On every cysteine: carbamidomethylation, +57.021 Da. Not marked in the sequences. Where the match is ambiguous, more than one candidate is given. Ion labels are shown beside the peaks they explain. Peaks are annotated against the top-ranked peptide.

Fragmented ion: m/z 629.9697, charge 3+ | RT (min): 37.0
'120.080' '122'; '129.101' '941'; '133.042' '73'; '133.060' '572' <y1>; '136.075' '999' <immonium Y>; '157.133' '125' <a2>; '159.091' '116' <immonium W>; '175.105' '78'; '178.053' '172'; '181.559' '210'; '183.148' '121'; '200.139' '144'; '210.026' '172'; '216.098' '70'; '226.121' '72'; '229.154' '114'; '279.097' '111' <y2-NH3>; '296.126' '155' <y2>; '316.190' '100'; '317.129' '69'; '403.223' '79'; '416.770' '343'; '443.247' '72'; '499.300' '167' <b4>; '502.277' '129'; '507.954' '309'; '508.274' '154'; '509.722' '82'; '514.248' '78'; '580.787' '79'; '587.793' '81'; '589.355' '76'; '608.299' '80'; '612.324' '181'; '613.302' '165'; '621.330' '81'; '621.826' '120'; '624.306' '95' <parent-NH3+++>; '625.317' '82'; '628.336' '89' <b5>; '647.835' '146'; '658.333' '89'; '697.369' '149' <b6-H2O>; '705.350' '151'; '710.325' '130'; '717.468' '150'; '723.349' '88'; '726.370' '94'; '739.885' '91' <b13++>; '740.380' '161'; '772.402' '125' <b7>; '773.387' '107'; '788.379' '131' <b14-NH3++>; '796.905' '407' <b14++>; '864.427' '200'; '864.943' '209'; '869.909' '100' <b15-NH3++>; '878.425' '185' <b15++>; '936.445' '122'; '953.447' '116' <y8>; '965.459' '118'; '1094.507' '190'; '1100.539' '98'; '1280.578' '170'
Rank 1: LAKWESGYNTRATNYN
Match probability: 0.90
Formula: C83H122N24O27
Monoisotopic mass: 1886.8911 Da
Matched intensity: 35%
Backbone bonds with an ion: 7 of 15
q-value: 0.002
Protein's organism: Homo sapiens
Neutral mass: 1886.887 Da

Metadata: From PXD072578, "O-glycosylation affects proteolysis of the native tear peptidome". Source species: Homo sapiens. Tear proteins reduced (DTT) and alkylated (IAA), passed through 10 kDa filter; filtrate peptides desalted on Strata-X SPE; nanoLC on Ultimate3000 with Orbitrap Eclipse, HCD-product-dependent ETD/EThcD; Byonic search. The sample: material: tear fluid; extract: endogenous peptides (10 kDa filtrate). The peptides were measured without protease digestion. The measurements used Orbitrap Eclipse as the mass spectrometer and HCD for fragmentation.